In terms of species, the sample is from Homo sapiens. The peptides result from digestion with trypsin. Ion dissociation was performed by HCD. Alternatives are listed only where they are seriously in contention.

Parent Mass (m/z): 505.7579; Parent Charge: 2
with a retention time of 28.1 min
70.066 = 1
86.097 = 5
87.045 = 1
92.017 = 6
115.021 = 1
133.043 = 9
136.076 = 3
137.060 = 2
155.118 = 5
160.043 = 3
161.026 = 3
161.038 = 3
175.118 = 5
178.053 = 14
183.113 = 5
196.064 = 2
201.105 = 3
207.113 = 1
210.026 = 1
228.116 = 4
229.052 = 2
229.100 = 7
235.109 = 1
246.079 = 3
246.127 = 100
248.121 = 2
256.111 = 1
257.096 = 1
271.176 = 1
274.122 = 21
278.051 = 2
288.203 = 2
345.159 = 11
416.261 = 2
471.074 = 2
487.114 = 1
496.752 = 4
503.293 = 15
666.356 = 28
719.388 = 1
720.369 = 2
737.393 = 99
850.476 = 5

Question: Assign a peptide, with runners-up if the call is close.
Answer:
  C(cam)IAYSQLR - firm

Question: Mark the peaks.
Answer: 86.097 immonium L/I, 133.043 a1, 136.076 immonium Y, 175.118 y1, 207.113 AY-CO internal, 235.109 AY internal, 246.127 a2, 256.111 b2-H2O, 271.176 y2-NH3, 274.122 b2, 288.203 y2, 345.159 b3, 416.261 y3, 496.752 parent-H2O^2, 503.293 y4, 666.356 y5, 719.388 y6-H2O, 720.369 y6-NH3, 737.393 y6, 850.476 y7

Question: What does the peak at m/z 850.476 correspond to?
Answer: m/z 850.476 represents y7, namely the last 7 residues (IAYSQLR), charge 1+.

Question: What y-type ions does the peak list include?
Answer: y1, y2, y3, y4, y5, y6 and y7.